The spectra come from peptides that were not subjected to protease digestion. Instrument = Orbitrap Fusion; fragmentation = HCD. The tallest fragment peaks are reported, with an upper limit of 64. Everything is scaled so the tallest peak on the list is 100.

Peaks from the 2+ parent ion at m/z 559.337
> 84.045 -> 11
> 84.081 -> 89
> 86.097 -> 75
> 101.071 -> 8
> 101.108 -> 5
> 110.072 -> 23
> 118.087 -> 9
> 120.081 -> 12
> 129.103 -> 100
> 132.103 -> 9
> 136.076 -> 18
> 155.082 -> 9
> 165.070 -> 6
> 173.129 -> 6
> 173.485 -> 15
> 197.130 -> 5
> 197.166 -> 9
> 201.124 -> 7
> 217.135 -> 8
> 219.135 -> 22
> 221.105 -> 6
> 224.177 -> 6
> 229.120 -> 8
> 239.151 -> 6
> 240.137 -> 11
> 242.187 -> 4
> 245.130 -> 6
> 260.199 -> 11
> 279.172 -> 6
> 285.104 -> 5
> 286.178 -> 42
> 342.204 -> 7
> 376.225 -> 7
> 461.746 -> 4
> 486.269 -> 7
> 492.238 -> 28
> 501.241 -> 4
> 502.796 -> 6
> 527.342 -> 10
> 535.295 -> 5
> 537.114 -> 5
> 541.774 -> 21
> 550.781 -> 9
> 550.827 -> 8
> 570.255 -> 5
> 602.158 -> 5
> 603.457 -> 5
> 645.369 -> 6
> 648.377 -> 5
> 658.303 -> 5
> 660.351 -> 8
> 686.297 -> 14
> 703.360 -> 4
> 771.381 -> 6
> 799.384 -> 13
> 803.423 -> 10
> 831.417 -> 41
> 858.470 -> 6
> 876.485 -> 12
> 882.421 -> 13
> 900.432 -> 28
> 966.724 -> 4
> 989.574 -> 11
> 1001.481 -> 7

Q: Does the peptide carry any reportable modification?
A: Modified: yes (oxidation on M6).

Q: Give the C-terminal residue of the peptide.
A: The residue is leucine or isoleucine (L/I).

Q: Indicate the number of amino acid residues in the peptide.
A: The peptide is 9 residues long.

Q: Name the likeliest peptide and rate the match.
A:
- KLDLLM(+15.99)QKI, firm, 99%

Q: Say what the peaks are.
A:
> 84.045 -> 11 imm Q-17
> 84.081 -> 89 imm K-17
> 86.097 -> 75 imm L/I
> 101.071 -> 8 imm Q
> 101.108 -> 5 a1
> 110.072 -> 23 ?
> 118.087 -> 9 ?
> 120.081 -> 12 ?
> 129.103 -> 100 ?
> 132.103 -> 9 y1
> 136.076 -> 18 ?
> 155.082 -> 9 ?
> 165.070 -> 6 ?
> 173.129 -> 6 ?
> 173.485 -> 15 ?
> 197.130 -> 5 ?
> 197.166 -> 9 ?
> 201.124 -> 7 ?
> 217.135 -> 8 ?
> 219.135 -> 22 ?
> 221.105 -> 6 ?
> 224.177 -> 6 b2-18
> 229.120 -> 8 ?
> 239.151 -> 6 ?
> 240.137 -> 11 ?
> 242.187 -> 4 b2
> 245.130 -> 6 ?
> 260.199 -> 11 y2
> 279.172 -> 6 ?
> 285.104 -> 5 ?
> 286.178 -> 42 ?
> 342.204 -> 7 ?
> 376.225 -> 7 ?
> 461.746 -> 4 ?
> 486.269 -> 7 ?
> 492.238 -> 28 ?
> 501.241 -> 4 ?
> 502.796 -> 6 ?
> 527.342 -> 10 precursor-64^2+
> 535.295 -> 5 y4
> 537.114 -> 5 ?
> 541.774 -> 21 ?
> 550.781 -> 9 ?
> 550.827 -> 8 precursor-17^2+
> 570.255 -> 5 ?
> 602.158 -> 5 ?
> 603.457 -> 5 ?
> 645.369 -> 6 ?
> 648.377 -> 5 y5
> 658.303 -> 5 ?
> 660.351 -> 8 ?
> 686.297 -> 14 ?
> 703.360 -> 4 ?
> 771.381 -> 6 ?
> 799.384 -> 13 ?
> 803.423 -> 10 ?
> 831.417 -> 41 ?
> 858.470 -> 6 b7
> 876.485 -> 12 y7
> 882.421 -> 13 ?
> 900.432 -> 28 ?
> 966.724 -> 4 ?
> 989.574 -> 11 y8
> 1001.481 -> 7 ?

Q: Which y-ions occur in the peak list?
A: y1, y2, y4, y5, y7 and y8.

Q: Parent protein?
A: ATP-dependent RNA helicase DDX24 (DDX24, Q9GZR7), residues 534 to 542.